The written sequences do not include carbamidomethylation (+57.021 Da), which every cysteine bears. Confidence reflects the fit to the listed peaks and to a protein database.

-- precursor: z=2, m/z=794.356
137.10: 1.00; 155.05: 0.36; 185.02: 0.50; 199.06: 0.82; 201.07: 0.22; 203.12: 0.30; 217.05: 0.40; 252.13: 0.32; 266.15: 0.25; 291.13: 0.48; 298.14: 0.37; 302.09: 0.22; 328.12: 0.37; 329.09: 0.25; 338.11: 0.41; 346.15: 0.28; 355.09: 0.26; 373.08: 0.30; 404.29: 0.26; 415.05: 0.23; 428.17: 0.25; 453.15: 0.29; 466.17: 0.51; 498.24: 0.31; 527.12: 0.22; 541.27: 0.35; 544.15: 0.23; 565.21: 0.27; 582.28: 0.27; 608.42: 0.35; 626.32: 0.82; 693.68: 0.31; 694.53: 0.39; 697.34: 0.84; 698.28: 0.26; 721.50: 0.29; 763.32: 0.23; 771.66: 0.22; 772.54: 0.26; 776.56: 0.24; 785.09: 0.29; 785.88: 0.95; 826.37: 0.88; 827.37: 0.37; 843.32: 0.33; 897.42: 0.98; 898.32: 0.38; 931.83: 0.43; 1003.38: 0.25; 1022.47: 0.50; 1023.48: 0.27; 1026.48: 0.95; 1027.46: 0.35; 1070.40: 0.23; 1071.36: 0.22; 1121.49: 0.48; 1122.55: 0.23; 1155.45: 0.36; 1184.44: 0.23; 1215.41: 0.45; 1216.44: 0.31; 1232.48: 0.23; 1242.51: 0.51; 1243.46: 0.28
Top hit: ESESEEAEAGAAELR(+10.01)
Match probability: 0.99
Elemental formula: C56[13C]6H100N14[15N]4O30 | Theoretical neutral mass: 1586.6935 Da | Backbone bonds with an ion: 11 of 14 | Source protein: Zinc finger protein 579 (ZNF579, Q8NAF0) | Protein positions: 193-207 | Protein's organism: Homo sapiens | Observed mass: 1586.697 Da | Stretches of unproven order: E1-S2, G10-A11, A12-E13
Ions assigned:
137.10: 1.00 (unknown); 155.05: 0.36 (unknown); 185.02: 0.50 (y1); 199.06: 0.82 (b2-H2O); 201.07: 0.22 (unknown); 203.12: 0.30 (unknown); 217.05: 0.40 (b2); 252.13: 0.32 (unknown); 266.15: 0.25 (unknown); 291.13: 0.48 (unknown); 298.14: 0.37 (y2); 302.09: 0.22 (unknown); 328.12: 0.37 (b3-H2O); 329.09: 0.25 (unknown); 338.11: 0.41 (unknown); 346.15: 0.28 (b3); 355.09: 0.26 (unknown); 373.08: 0.30 (unknown); 404.29: 0.26 (unknown); 415.05: 0.23 (b4-H2O); 428.17: 0.25 (unknown); 453.15: 0.29 (unknown); 466.17: 0.51 (unknown); 498.24: 0.31 (y4); 527.12: 0.22 (unknown); 541.27: 0.35 (unknown); 544.15: 0.23 (b5-H2O); 565.21: 0.27 (unknown); 582.28: 0.27 (unknown); 608.42: 0.35 (unknown); 626.32: 0.82 (y6); 693.68: 0.31 (unknown); 694.53: 0.39 (unknown); 697.34: 0.84 (y7); 698.28: 0.26 (y7 iso1); 721.50: 0.29 (unknown); 763.32: 0.23 (unknown); 771.66: 0.22 (unknown); 772.54: 0.26 (unknown); 776.56: 0.24 (unknown); 785.09: 0.29 (unknown); 785.88: 0.95 (unknown); 826.37: 0.88 (y8); 827.37: 0.37 (y8 iso1); 843.32: 0.33 (unknown); 897.42: 0.98 (y9); 898.32: 0.38 (y9 iso1); 931.83: 0.43 (unknown); 1003.38: 0.25 (unknown); 1022.47: 0.50 (unknown); 1023.48: 0.27 (unknown); 1026.48: 0.95 (y10); 1027.46: 0.35 (y10 iso1); 1070.40: 0.23 (unknown); 1071.36: 0.22 (unknown); 1121.49: 0.48 (unknown); 1122.55: 0.23 (unknown); 1155.45: 0.36 (y11); 1184.44: 0.23 (unknown); 1215.41: 0.45 (unknown); 1216.44: 0.31 (unknown); 1232.48: 0.23 (unknown); 1242.51: 0.51 (y12); 1243.46: 0.28 (y12 iso1)

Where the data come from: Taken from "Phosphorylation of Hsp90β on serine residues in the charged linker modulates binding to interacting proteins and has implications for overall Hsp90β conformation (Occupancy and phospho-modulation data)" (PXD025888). The sample was sourced from Homo sapiens. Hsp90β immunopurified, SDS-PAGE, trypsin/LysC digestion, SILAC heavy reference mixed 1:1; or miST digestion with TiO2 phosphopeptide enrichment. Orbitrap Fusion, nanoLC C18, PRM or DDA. The instrument in this experiment was Orbitrap Fusion. Expect fragment mass errors of up to 0.5 m/z.